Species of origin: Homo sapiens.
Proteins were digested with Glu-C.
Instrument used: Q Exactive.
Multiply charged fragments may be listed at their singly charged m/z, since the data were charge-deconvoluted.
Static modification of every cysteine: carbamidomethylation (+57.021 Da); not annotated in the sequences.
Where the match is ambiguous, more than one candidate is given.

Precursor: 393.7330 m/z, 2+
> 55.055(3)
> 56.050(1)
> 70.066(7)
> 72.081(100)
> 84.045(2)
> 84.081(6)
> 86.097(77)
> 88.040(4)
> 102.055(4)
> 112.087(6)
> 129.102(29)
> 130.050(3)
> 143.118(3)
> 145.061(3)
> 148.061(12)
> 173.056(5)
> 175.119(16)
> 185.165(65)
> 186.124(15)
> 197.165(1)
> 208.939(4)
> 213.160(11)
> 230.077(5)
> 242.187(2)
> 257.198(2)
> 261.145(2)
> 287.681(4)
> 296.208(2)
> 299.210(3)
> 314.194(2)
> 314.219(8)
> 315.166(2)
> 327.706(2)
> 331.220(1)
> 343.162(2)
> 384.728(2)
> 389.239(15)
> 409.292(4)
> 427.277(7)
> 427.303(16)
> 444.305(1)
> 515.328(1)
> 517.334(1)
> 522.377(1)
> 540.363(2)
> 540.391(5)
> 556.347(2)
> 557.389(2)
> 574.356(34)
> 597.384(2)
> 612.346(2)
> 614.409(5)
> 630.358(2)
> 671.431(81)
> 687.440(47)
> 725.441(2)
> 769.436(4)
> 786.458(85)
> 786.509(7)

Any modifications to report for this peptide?
None.

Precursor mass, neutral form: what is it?
Multiplying (m/z − 1.00728) by 2 gives a neutral mass of 785.451 Da.

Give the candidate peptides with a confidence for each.
* DGGIIRR, 99%

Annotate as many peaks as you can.
y_1 (175.119), y_2 (331.220), y_3 (444.305), y_4 (557.389), y_5 (614.409), y_6 (671.431), b_2 (173.056), b_3 (230.077), b_4 (343.162), b_6 (612.346), y_2-NH3 (314.194), y_3-NH3 (427.277), y_4-NH3 (540.363), y_5-NH3 (597.384), y_6-NH3²⁺ (327.706), a_1 (88.040), a_2 (145.061), a_4 (315.166), precursor-H2O²⁺ (384.728), precursor (786.458), immonium L/I (86.097), immonium R-NH3 (112.087)

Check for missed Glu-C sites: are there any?
It has none.

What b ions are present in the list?
b2, b3, b4 and b6.

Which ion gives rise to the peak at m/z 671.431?
It is y_6 at m/z 671.431: the last 6 residues (GGIIRR), charge 1+.